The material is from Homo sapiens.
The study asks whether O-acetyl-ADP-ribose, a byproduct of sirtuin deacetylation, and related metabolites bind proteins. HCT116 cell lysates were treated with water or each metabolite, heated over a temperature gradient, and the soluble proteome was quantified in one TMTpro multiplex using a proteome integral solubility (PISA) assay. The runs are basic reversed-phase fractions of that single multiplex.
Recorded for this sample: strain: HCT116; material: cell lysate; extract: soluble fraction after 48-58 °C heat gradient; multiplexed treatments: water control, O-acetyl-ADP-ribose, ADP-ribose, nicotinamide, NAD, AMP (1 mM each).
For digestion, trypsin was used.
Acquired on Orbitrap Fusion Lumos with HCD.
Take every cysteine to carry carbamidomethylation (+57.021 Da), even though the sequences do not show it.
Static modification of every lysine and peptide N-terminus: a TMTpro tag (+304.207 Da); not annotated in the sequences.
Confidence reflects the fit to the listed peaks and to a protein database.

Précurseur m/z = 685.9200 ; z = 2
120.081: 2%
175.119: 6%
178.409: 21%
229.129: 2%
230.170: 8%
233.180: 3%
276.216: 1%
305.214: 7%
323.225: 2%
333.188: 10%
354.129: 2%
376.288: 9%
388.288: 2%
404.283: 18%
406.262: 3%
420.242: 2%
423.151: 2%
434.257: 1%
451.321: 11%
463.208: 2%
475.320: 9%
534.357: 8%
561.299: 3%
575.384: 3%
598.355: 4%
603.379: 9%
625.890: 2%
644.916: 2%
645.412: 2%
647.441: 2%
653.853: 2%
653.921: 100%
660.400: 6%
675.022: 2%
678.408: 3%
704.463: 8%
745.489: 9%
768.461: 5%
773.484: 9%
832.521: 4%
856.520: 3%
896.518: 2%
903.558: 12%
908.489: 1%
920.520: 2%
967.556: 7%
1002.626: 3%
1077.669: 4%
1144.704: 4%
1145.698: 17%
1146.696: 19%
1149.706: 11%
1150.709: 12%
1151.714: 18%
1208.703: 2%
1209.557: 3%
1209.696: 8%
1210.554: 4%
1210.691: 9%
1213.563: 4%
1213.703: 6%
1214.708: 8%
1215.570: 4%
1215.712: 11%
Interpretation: VAQGIM[Oxidation]K
Certainty: very high
PTMs: oxidation on M6; Elemental formula: C48[13C]14H109N11[15N]4O16S; Calculated monoisotopic mass: 1369.8249 Da; Precursor error: +0.4 ppm; Backbone bonds with an ion: 6 of 6; From protein: Kelch repeat and BTB domain-containing protein 4 (KBTBD4, Q9NVX7); Protein positions: 46-52; Observed mass: 1369.825 Da
Annotated peaks: 305.214 -> whole tag; 376.288 -> a1; 404.283 -> b1; 451.321 -> y1; 475.320 -> b2; 534.357 -> y2-CH4SO; 575.384 -> a3; 598.355 -> y2; 603.379 -> b3; 647.441 -> y3-CH4SO; 653.921 -> precursor-CH4SO++; 660.400 -> b4; 704.463 -> y4-CH4SO; 745.489 -> a5; 768.461 -> y4; 773.484 -> b5; 832.521 -> y5-CH4SO; 856.520 -> b6-CH4SO; 896.518 -> y5; 903.558 -> y6-CH4SO; 920.520 -> b6; 967.556 -> y6